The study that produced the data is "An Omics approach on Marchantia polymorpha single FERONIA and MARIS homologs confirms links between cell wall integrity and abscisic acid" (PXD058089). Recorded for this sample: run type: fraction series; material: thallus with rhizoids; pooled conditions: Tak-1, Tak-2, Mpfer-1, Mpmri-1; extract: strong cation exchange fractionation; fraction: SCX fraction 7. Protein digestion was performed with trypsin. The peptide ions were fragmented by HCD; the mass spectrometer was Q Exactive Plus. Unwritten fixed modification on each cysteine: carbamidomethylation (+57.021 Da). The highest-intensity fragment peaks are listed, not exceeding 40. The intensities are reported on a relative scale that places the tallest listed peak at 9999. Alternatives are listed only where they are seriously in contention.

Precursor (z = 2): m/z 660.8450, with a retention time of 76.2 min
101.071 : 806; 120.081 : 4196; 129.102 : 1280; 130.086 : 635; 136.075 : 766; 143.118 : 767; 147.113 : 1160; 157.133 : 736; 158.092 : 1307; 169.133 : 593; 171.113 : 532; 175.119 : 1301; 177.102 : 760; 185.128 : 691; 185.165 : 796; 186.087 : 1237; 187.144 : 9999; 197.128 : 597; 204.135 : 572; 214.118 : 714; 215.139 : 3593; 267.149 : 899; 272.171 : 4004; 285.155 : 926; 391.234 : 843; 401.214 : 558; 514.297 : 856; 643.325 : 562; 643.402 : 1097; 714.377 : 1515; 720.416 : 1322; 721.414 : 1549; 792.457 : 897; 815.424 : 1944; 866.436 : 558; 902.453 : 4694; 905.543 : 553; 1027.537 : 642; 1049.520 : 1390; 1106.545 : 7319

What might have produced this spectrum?
TLGFSTAELEPR (99%)

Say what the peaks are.
187.144 a(2), 1106.545 y(10), 902.453 y(8), 120.081 imm F, 272.171 y(2), 215.139 b(2), 815.424 y(7), 714.377 y(6), 1049.520 b(10), 158.092 y(1)-NH3, 175.119 y(1), 514.297 y(4), 143.118 int. LG-CO, 197.128 b(2)-H2O, 401.214 y(3), 171.113 int. LG

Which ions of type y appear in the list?
y1, y2, y3, y4, y6, y7, y8 and y10.

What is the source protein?
16S rRNA (cytosine(967)-C(5))-methyltransferase (Mp_4g02490, A0AAF6B5I7), residues 164 to 175; number of other genes with the same peptide: 1.

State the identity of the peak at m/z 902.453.
Peak at m/z 902.453, assigned y(8): the last 8 residues (STAELEPR), charge 1+.

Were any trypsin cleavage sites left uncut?
Zero.